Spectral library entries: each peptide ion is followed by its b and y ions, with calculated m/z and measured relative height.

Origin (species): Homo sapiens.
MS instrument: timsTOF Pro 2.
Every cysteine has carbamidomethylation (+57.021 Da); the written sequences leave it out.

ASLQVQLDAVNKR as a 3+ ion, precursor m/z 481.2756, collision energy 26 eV
<peaks>
272.160, 70 b3
417.257, 53 y3
472.270, 62 y8++
499.287, 29 b5
521.804, 94 y9++
585.833, 100 y10++
587.362, 43 y5
642.375, 55 y11++
685.891, 55 y12++
702.389, 77 y6
815.473, 47 y7
926.494, 38 b9
943.532, 57 y8
1042.600, 33 y9
1170.659, 46 y10
</peaks>

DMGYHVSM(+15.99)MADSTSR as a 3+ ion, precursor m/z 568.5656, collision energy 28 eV
<peaks>
247.075, 37 b2
352.147, 90 b6++
450.231, 100 y4
469.181, 66 b8++
534.701, 65 b9++
565.258, 68 y5
570.220, 55 b10++
636.295, 89 y6
729.311, 89 y13++
767.335, 43 y7
914.371, 39 y8
937.354, 50 b8
1001.403, 28 y9
1068.395, 21 b9
1100.471, 42 y10
1139.432, 41 b10
</peaks>

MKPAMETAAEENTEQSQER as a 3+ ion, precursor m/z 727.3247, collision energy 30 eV
<peaks>
260.143, 48 b2
388.680, 47 y6++
430.704, 25 b8++
432.220, 42 y3
466.222, 57 b9++
496.226, 71 y8++
519.252, 84 y4
530.744, 61 b10++
560.747, 100 y9++
595.265, 66 b11++
625.268, 78 y10++
647.311, 77 y5
652.286, 66 b12++
660.787, 53 y11++
688.316, 47 b6
702.810, 69 b13++
767.332, 41 b14++
776.353, 63 y6
789.363, 48 b7
831.361, 92 b15++
860.400, 48 b8
877.401, 76 y7
912.389, 46 y16++
931.438, 59 b9
938.906, 63 b17++
960.916, 59 y17++
991.444, 84 y8
1060.480, 85 b10
1120.487, 47 y9
1189.523, 36 b11
1249.529, 53 y10
1303.566, 35 b12
1533.656, 23 b14
</peaks>

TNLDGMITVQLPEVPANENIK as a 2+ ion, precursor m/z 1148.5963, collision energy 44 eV
<peaks>
374.240, 40 y3
444.209, 77 b4
632.271, 83 b6
745.355, 78 b7
785.415, 78 y7
945.471, 48 b9
1110.579, 75 y10
1186.614, 97 b11
1351.722, 45 y12
1412.709, 100 b13
1450.790, 38 y13
</peaks>

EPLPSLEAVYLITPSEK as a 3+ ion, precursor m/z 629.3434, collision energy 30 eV
<peaks>
340.187, 47 b3
460.240, 77 y4
524.271, 59 b5
561.288, 67 y5
637.356, 52 b6
674.372, 26 y6
766.398, 25 b7
773.922, 70 y14++
787.456, 100 y7
837.435, 55 b8
936.504, 77 b9
950.519, 52 y8
1049.588, 34 y9
1099.567, 39 b10
</peaks>

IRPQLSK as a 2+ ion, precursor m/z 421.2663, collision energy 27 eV
<peaks>
234.145, 20 y2
270.192, 17 b2
347.229, 23 y3
475.287, 30 y4
495.304, 63 b4
572.340, 91 y5
608.388, 100 b5
695.420, 41 b6
728.441, 22 y6
</peaks>

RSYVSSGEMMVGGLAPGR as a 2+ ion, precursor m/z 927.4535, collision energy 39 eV
<peaks>
329.193, 93 y3
400.230, 100 y4
513.314, 82 y5
726.426, 77 y8
737.358, 86 b7
866.400, 41 b8
988.507, 80 y10
1117.549, 18 y11
1284.571, 57 b12
</peaks>